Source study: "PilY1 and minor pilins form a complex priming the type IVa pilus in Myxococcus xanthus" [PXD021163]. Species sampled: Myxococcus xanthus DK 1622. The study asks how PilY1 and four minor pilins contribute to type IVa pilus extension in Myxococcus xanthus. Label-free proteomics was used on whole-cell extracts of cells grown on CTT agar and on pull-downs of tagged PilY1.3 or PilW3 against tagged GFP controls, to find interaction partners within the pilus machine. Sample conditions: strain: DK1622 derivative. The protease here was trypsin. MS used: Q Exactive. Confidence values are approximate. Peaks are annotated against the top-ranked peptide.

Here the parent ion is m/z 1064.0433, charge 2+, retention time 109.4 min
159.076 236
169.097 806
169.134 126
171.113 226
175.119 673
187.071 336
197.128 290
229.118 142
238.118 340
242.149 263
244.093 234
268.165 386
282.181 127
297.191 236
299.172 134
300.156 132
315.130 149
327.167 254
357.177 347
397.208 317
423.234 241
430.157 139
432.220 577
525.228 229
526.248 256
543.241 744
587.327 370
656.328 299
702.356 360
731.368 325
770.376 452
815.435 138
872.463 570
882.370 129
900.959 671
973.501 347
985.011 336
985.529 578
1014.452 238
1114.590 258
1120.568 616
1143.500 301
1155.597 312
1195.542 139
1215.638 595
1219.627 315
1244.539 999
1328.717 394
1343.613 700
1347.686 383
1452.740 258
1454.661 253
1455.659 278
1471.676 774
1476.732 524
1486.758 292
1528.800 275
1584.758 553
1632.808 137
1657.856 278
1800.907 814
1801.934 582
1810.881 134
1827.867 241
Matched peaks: 175.119 -> y1; 432.220 -> y4; 731.368 -> y7; 973.501 -> y9; 1120.568 -> y10; 1219.627 -> y11; 1347.686 -> y12; 1476.732 -> y13; 1632.808 -> y15; 1800.907 -> y17; 900.959 -> y17++; 985.011 -> y19++; 159.076 -> b2; 327.167 -> b4; 238.118 -> b3-H2O; 299.172 -> a4; 244.093 -> int(DGA); 300.156 -> int(ALD); 357.177 -> int(VEQ)
Best hit: GTPAPAGVEQVFEIALDGAER (confidence 99%)
Mods: none
Molecular formula: C93H147N25O32
Calculated mass: 2126.0644 Da
Intensity explained: 32%
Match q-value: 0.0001
From protein: Polyketide synthase (mchA, Q1D518)
Location: 1416-1436